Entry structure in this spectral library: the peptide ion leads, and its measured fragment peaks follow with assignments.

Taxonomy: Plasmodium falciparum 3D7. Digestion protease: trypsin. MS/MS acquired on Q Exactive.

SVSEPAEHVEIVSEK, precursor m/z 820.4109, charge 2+
129.10, 51 "y1-H2O" | 130.09, 16 "y1-NH3" | 147.11, 64 "y1" | 156.60, 11 | 159.11, 205 "a2" | 169.10, 24 "b2-H2O"
187.11, 114 "b2" | 191.79, 10 | 192.05, 12 | 199.07, 19 "int. SE-H2O" | 208.10, 11 | 217.08, 62 "int. SE"
256.13, 25 "b3-H2O" | 258.15, 37 "y2-H2O" | 274.14, 88 "b3" | 278.00, 14 | 298.14, 32 "int. EPA" | 363.19, 38 "y3"
385.17, 24 "b4-H2O" | 435.20, 16 "int. PAEH" | 462.25, 34 "y4" | 487.68, 17 | 526.91, 18 | 534.27, 29 "int. PAEHV"
612.21, 39 | 619.83, 22 | 648.31, 37 | 674.84, 42 "y12-H2O 2+" | 704.38, 32 "y6" | 727.86, 59
776.39, 30 | 803.45, 31 "y7" | 875.46, 30 | 940.51, 37 "y8" | 1009.88, 25 | 1237.64, 1000 "y11"
1453.71, 174 "y13" | 1639.82, 308 "precursor"
Probability correct: 0.99

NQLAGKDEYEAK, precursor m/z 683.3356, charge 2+
129.10, 135 | 130.09, 77 "y1-NH3" | 132.08, 199 | 136.08, 15 "immonium Y" | 147.11, 90 "y1" | 184.07, 13
186.12, 15 "int. GK" | 198.09, 18 | 200.14, 27 "y2-H2O" | 209.06, 58 | 215.11, 16 "a2" | 218.15, 294 "y2"
225.10, 15 "b2-H2O" | 226.08, 257 "b2-NH3" | 239.10, 15 | 243.11, 579 "b2" | 293.11, 11 "int. EY" | 293.16, 22
297.15, 13 | 311.17, 18 | 321.15, 15 | 328.20, 10 "a3" | 338.18, 18 "b3-H2O" | 339.17, 62 "b3-NH3"
347.19, 25 "y3" | 356.19, 342 "b3" | 358.39, 10 | 359.03, 14 | 364.15, 12 "int. YEA" | 369.96, 13
410.20, 20 "b4-NH3" | 427.23, 33 "b4" | 429.09, 17 | 470.23, 13 "y8 2+" | 484.25, 14 "b5" | 502.22, 13
505.74, 18 "y9 2+" | 510.26, 95 "y4" | 570.78, 13 | 617.30, 17 "y11-H2O 2+" | 626.31, 16 "y11 2+" | 631.31, 20
631.80, 14 | 639.30, 66 "y5" | 665.29, 20 | 666.32, 11 | 674.64, 14 | 722.29, 34
754.33, 127 "y6" | 793.33, 73 | 856.42, 26 "b8" | 864.37, 30 | 882.41, 19 "y7" | 906.42, 44
939.44, 349 "y8" | 977.46, 19 | 1010.48, 510 "y9" | 1123.56, 533 "y10" | 1148.53, 21 "b10" | 1220.57, 19
1234.60, 92 "y11-NH3" | 1330.61, 129 | 1348.64, 262 | 1364.81, 21 | 1365.66, 1000 "precursor"
Probability correct: 0.99

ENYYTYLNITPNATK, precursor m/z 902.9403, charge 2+
129.10, 28 "y1-H2O" | 136.08, 519 "immonium Y" | 138.06, 19 | 139.64, 19 | 147.11, 25 "y1" | 200.14, 29 "int. LN-CO"
201.62, 21 | 204.09, 48 | 204.71, 24 | 226.08, 214 "b2-H2O" | 227.06, 25 "b2-NH3" | 228.14, 25 "int. LN"
237.12, 43 "int. YT-CO" | 244.09, 517 "b2" | 244.77, 26 | 248.16, 37 "y2" | 265.12, 43 "int. YT" | 272.07, 29
277.58, 27 | 283.14, 55 "int. PNA" | 319.20, 105 "y3" | 344.13, 39 | 357.17, 44 | 361.15, 205
384.19, 81 "int. TPNA" | 389.15, 200 "b3-H2O" | 399.16, 31 | 407.16, 241 "b3" | 410.17, 52 | 507.19, 95
513.27, 82 "y5-NH3" | 530.29, 1000 "y5" | 619.64, 49 | 631.34, 446 "y6" | 635.25, 89 | 653.26, 136 "b5-H2O"
712.39, 57 | 744.42, 160 "y7" | 858.47, 451 "y8" | 860.46, 55 | 971.56, 344 "y9" | 1081.49, 54
1134.61, 284 "y10" | 1235.67, 77 "y11"
Probability correct: 0.99

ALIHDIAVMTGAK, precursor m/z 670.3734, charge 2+
120.08, 11 | 129.10, 61 "y1-H2O" | 130.09, 54 "y1-NH3" | 136.08, 21 | 147.11, 63 "y1" | 157.13, 65 "a2"
167.06, 14 | 184.07, 41 | 185.13, 119 "b2" | 199.18, 13 | 200.14, 13 "y2-H2O" | 212.07, 52
218.15, 14 "y2" | 223.15, 14 "int. IH-CO" | 225.04, 20 | 229.09, 100 | 229.12, 13 "int. DI" | 234.12, 12
235.14, 15 | 239.09, 23 | 250.12, 14 | 251.15, 66 "int. IH" | 253.09, 101 "int. HD" | 275.17, 54 "y3"
285.01, 14 | 287.01, 16 | 308.12, 14 | 325.15, 22 | 331.11, 20 | 343.01, 15
348.17, 13 | 355.07, 64 | 359.03, 127 | 362.03, 111 | 365.18, 60 | 376.22, 75 "y4"
392.23, 12 | 399.22, 13 "int. DIAV" | 407.28, 26 "a4" | 430.09, 12 | 431.08, 71 | 435.27, 29 "b4"
475.23, 14 | 493.24, 29 | 507.26, 53 "y5" | 550.30, 90 "b5" | 551.29, 14 | 578.81, 27
606.33, 74 "y6" | 663.38, 23 "b6" | 677.37, 151 "y7" | 713.13, 54 | 719.05, 181 | 721.05, 245
731.35, 80 | 734.42, 14 "b7" | 769.39, 20 | 790.44, 135 "y8" | 883.43, 49 | 905.47, 370 "y9"
998.46, 110 | 1042.53, 1000 "y10" | 1111.54, 52 | 1155.63, 130 "y11" | 1326.94, 20 | 1339.75, 459 "precursor"
Probability correct: 0.99

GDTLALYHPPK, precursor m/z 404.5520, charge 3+
120.08, 86 | 127.05, 230 | 127.11, 28 | 129.07, 20 | 129.10, 132 "y1-H2O" | 130.09, 74 "y1-NH3"
136.08, 112 "immonium Y" | 143.12, 63 | 145.06, 94 "a2" | 147.11, 130 "y1" | 149.02, 17 | 157.10, 15
157.13, 187 "int. LA-CO" | 161.07, 18 | 169.13, 23 | 170.06, 25 | 171.11, 21 "y3 2+" | 173.06, 117 "b2"
173.13, 18 | 175.12, 16 | 185.09, 12 | 185.13, 84 "int. LA" | 185.16, 13 | 187.14, 348 "int. TL-CO"
189.07, 12 | 191.00, 10 | 195.11, 16 "int. PP" | 197.13, 74 "int. TL-H2O" | 201.12, 15 | 213.13, 18
213.15, 18 | 215.14, 115 "int. TL" | 217.13, 20 | 226.16, 62 "y2-H2O" | 228.17, 20 | 235.12, 29 "int. HP"
238.08, 16 | 244.17, 347 "y2" | 255.11, 17 | 256.09, 35 "b3-H2O" | 273.14, 14 "int. YH-CO" | 274.10, 33 "b3"
284.10, 14 | 284.16, 29 | 286.18, 37 "int. TLA" | 290.26, 14 | 294.11, 17 | 301.13, 74 "int. YH"
321.18, 21 "y5 2+" | 323.17, 23 | 323.21, 59 "y3-H2O" | 325.18, 14 | 331.20, 86 | 339.62, 18
341.22, 1000 "y3" | 364.21, 26 | 377.71, 119 "y6 2+" | 385.84, 16 | 391.29, 24 | 414.22, 24
426.27, 23 | 457.26, 61 | 460.27, 37 "y4-H2O" | 475.16, 37 | 478.28, 78 "y4" | 485.25, 108 "int. ALYH"
492.19, 26 | 513.25, 18 | 553.30, 20 "b6-H2O" | 611.25, 25 | 622.23, 38 | 639.25, 79
641.34, 165 "y5" | 646.44, 24 | 687.06, 22 | 704.43, 30 | 754.43, 129 "y6" | 825.46, 608 "y7"
938.55, 104 "y8" | 1136.61, 181 "y10-H2O"
Probability correct: 0.99

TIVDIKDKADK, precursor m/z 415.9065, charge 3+
126.09, 41 | 129.10, 350 "y1-H2O" | 130.09, 82 "y1-NH3" | 142.12, 44 | 147.11, 124 "y1" | 155.08, 27
169.10, 11 | 169.13, 14 | 185.16, 37 | 187.11, 25 "int. VD-CO" | 187.14, 1000 "a2" | 189.12, 17
199.18, 39 | 201.12, 54 | 215.10, 63 "int. VD" | 215.14, 151 "b2" | 226.12, 14 | 226.15, 66
242.19, 20 "int. IK" | 244.13, 42 "y2-H2O" | 244.17, 110 | 260.20, 20 | 262.14, 42 "y2" | 270.14, 26
285.23, 52 | 297.91, 11 | 315.17, 21 "y3-H2O" | 323.17, 14 | 328.19, 23 "int. IVD" | 333.18, 45 "y3"
339.69, 11 | 343.70, 12 "y6-H2O 2+" | 352.70, 31 "y6 2+" | 357.21, 14 "int. DIK" | 369.18, 31 | 374.84, 11
385.22, 12 | 391.89, 50 | 393.74, 13 | 398.22, 23 | 400.74, 14 | 407.23, 28
425.25, 13 | 426.27, 12 | 430.19, 20 "int. DKAD" | 437.17, 14 | 443.25, 15 | 444.28, 26
445.24, 25 | 457.75, 40 "y8-H2O 2+" | 461.27, 66 "y4" | 462.15, 11 | 488.31, 40 | 541.30, 15 "b10-H2O 2+"
551.28, 16 | 558.29, 93 "y5-H2O" | 559.30, 57 | 571.31, 20 | 576.30, 222 "y5" | 603.31, 59
658.38, 64 | 671.37, 48 | 686.38, 23 "y6-H2O" | 699.40, 14 | 704.39, 179 "y6" | 715.43, 17
725.42, 285 | 770.44, 24 | 786.40, 21 | 799.47, 116 "y7-H2O" | 812.45, 232 | 817.48, 610 "y7"
885.47, 35 | 932.50, 257 "y8" | 1013.56, 230 "y9-H2O" | 1031.57, 734 "y9" | 1144.66, 80 "y10" | 1160.80, 17
Probability correct: 0.99